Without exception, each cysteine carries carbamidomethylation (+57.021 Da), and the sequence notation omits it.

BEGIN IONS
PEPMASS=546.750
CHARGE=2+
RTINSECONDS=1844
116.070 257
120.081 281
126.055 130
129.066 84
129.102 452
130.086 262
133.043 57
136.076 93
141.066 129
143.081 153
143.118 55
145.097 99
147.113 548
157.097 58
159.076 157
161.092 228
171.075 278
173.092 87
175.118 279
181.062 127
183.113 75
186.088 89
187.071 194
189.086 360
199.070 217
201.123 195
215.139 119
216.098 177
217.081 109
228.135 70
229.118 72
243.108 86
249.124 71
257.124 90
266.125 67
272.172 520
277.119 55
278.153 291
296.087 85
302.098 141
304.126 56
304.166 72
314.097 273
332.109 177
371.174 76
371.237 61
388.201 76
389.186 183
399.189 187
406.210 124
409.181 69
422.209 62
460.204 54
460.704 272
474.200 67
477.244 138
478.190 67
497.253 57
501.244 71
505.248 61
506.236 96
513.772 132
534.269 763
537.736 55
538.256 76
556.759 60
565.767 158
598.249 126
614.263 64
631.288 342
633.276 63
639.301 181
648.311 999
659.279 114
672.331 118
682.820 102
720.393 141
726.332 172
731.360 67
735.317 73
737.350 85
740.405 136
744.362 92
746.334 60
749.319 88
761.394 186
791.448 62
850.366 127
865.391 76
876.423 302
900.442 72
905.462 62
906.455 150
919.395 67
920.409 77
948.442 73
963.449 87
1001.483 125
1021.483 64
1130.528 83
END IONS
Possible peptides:
#1 ESDLNGAQMK | 99%
PTMs: none; Elemental formula: C43H73N13O18S; Share of listed intensity explained: 42%; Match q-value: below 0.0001; Precursor neutral mass: 1091.485 Da; Order not fixed by the main ion series: none
Matched peaks: 147.113 y1; 278.153 y2; 406.210 y3; 477.244 y4; 534.269 y5; 648.311 y6; 761.394 y7; 876.423 y8; 963.449 y9; 217.081 b2; 332.109 b3; 129.102 y1-H2O; 130.086 y1-NH3; 388.201 y3-H2O; 389.186 y3-NH3; 631.288 y6-NH3; 744.362 y7-NH3; 199.070 b2-H2O; 314.097 b3-H2O; 598.249 b6-H2O; 189.086 a2; 243.108 int NGA; 257.124 int GAQ

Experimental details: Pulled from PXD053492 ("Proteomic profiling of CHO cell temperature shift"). Origin (species): Cricetulus griseus. Sample conditions: strain: CHO-K1 (monoclonal antibody producing); material: cells; medium: SFM-II; treatment: 37 °C (no shift). enzyme=trypsin. Peptides were fragmented with HCD and the spectra were recorded on Orbitrap Eclipse.